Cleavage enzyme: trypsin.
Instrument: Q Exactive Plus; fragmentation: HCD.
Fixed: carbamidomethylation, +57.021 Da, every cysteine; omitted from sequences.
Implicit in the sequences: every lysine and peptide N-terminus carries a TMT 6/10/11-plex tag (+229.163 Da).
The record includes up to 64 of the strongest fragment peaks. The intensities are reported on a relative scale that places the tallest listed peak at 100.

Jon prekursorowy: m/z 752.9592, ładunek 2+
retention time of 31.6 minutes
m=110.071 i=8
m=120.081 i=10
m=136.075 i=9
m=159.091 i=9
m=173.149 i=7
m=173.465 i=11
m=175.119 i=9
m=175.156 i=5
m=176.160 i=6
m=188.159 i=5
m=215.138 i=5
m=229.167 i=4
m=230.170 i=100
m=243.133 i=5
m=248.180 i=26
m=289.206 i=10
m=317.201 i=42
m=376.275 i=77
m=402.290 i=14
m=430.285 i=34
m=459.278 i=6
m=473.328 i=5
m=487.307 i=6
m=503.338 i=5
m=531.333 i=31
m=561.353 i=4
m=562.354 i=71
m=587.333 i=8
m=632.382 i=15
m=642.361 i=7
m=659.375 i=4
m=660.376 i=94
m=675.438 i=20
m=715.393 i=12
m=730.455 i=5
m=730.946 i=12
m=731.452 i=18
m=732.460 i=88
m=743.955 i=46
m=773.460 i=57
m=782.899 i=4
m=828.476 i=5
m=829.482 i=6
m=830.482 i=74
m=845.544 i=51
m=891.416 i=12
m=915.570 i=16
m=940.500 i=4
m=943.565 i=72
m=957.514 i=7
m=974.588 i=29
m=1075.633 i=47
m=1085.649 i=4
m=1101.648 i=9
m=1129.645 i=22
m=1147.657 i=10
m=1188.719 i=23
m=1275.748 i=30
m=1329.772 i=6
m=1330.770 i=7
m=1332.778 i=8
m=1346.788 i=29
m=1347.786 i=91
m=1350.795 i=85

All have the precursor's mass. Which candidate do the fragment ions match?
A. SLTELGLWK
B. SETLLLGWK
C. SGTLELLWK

Selected: A, SLTELGLWK.

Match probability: 0.99
Interpreted peaks: y1 at 376.275, y2 at 562.354, y3 at 675.438, y4 at 732.460, y5 at 845.544, y6 at 974.588, y7 at 1075.633, y8 at 1188.719, b1 at 317.201, b2 at 430.285, b3 at 531.333, b4 at 660.376, b5 at 773.460, b6 at 830.482, b7 at 943.565, b8 at 1129.645, b4-H2O at 642.361, a1 at 289.206, a2 at 402.290, a3 at 503.338, a4 at 632.382, a7 at 915.570, a8 at 1101.648, precursor-H2O²⁺ at 743.955, int. LT at 215.138, int. EL at 243.133, immonium W at 159.091, tag ion at 230.170